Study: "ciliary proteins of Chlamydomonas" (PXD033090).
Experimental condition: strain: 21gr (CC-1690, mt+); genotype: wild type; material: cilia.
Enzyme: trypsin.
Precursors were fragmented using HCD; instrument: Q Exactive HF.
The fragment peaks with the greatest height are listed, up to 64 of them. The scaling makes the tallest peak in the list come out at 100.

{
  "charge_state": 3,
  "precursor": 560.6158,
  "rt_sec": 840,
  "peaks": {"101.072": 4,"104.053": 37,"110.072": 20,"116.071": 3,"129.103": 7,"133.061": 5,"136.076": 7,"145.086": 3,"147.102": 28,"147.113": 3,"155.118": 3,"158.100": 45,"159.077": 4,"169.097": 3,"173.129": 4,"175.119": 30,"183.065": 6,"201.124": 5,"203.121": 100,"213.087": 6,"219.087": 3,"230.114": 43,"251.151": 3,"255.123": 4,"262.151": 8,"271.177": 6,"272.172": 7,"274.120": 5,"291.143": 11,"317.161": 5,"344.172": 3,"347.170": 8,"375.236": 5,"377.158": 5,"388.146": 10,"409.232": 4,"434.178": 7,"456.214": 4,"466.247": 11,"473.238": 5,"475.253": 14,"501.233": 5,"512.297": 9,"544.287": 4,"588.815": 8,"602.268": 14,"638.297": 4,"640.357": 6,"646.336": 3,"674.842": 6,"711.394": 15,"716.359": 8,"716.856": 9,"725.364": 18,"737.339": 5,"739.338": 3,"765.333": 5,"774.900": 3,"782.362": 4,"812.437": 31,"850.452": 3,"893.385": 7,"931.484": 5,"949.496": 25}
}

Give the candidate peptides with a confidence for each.
MVTGDNIHTAQHISR (confident)

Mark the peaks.
175.12 = y(1)+, 262.15 = y(2)+, 375.24 = y(3)+, 512.30 = y(4)+, 640.36 = y(5)+, 711.39 = y(6)+, 812.44 = y(7)+, 949.50 = y(8)+, 475.25 = y(8)++, 588.82 = y(10)++, 646.34 = y(11)++, 674.84 = y(12)++, 725.36 = y(13)++, 774.90 = y(14)++, 931.48 = y(8)-H2O+, 466.25 = y(8)-H2O++, 716.36 = y(13)-H2O++, 716.86 = y(13)-NH3++, 203.12 = a(2)+, 159.08 = internal TG, 173.13 = internal VT-CO, 201.12 = internal VT, 251.15 = internal IH, 388.15 = internal TGDN, 101.07 = immonium Q, 104.05 = immonium M, 110.07 = immonium H

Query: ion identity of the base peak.
For m/z 203.121, the assignment is a(2)+: the first 2 residues (MV), charge 1+, minus CO.

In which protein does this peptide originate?
Calcium-transporting ATPase (CHLRE_02g145100v5, A0A2K3E3U6), residues 607 to 621.

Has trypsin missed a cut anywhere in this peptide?
The peptide contains none.